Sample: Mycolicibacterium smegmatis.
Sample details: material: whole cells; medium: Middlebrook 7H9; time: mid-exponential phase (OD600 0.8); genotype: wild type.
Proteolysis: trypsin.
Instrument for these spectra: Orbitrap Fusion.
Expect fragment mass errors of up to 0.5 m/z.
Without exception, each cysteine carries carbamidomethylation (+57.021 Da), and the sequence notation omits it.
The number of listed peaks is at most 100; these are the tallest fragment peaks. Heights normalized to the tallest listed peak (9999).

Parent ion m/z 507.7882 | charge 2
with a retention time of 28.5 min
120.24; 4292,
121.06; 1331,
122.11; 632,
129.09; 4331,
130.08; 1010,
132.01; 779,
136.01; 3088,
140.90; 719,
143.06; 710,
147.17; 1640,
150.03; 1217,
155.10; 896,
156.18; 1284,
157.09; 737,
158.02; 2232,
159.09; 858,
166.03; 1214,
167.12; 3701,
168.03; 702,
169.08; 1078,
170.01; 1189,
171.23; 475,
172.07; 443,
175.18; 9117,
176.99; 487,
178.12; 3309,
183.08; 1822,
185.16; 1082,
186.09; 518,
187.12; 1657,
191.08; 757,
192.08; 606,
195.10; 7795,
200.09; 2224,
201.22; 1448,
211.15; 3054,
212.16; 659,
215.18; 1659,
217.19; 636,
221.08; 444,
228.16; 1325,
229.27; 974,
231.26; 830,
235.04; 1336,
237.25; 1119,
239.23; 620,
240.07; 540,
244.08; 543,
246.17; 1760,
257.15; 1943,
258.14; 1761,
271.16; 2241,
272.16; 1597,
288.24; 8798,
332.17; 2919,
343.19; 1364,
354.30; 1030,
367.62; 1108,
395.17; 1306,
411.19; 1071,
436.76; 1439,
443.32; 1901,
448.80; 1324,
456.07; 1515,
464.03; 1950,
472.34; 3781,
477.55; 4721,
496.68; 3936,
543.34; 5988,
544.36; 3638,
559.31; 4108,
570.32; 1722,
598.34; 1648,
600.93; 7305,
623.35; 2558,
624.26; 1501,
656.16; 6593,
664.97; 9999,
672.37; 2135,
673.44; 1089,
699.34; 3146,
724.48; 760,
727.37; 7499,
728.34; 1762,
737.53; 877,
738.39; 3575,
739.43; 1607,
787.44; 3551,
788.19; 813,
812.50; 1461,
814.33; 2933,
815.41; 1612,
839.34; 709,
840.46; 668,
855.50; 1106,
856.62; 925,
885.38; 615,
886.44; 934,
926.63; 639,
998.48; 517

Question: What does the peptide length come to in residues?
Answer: A total of 9 residues.

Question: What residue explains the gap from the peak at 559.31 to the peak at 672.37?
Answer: Gap of 113.06 observed, consistent with residue mass 113.08 for leucine or isoleucine (L/I).

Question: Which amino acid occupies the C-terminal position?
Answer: Arginine, i.e. R.

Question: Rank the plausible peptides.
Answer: ARDLAAELR
Reliability: 0.99

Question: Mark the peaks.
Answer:
175.18  y1
200.09  a2
211.15  b2-NH3
228.16  b2
271.16  y2-NH3 or y5-H2O++
288.24  y2
343.19  b3
472.34  y8++
559.31  y5
598.34  b6
672.37  y6
673.44  y6 13C
727.37  b7
728.34  b7 13C
787.44  y7
812.50  a8
840.46  b8
926.63  y8-NH3